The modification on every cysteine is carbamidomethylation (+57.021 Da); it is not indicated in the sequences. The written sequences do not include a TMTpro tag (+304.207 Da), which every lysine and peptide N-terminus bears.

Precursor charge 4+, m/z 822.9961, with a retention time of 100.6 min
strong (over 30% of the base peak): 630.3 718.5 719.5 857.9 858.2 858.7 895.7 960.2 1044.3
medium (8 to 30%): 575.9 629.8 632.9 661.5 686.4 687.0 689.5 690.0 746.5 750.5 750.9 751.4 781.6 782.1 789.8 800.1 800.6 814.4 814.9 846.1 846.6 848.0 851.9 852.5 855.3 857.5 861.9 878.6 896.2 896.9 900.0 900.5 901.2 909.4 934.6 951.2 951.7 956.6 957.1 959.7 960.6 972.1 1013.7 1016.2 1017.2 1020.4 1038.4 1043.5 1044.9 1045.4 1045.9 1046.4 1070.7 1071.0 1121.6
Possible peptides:
* AIGISNFNHLQVEAILNKPGLK	99%
Modified residues: only the fixed ones
Molecular formula: C132[13C]21H253N33[15N]6O39
Calculated monoisotopic mass: 3287.9540 Da
Error: +0.4 ppm
Matched intensity: 32%
Backbone bonds with an ion: 9 of 21
Identified fragments:
y_4: 718.5
y_11++: 895.7
y_12++ +Q: 959.7
y_13++ +L: 1016.2
b_5: 746.5
b_8 +NFN: 1121.6
b_9++ +H: 630.3
b_11++ +LQ: 750.5
b_12++ +V: 800.1
b_14++ +EA: 900.0
b_15++ +I: 956.6
b_18+++ +LNK: 858.2
y_4 13C: 719.5

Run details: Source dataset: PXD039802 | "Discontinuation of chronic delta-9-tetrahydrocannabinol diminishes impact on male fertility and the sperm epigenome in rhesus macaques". Species of origin: Macaca mulatta. The digestion used trypsin. Mass spectrometer: Orbitrap Fusion. The fragment scans are low resolution (about ±0.5 m/z).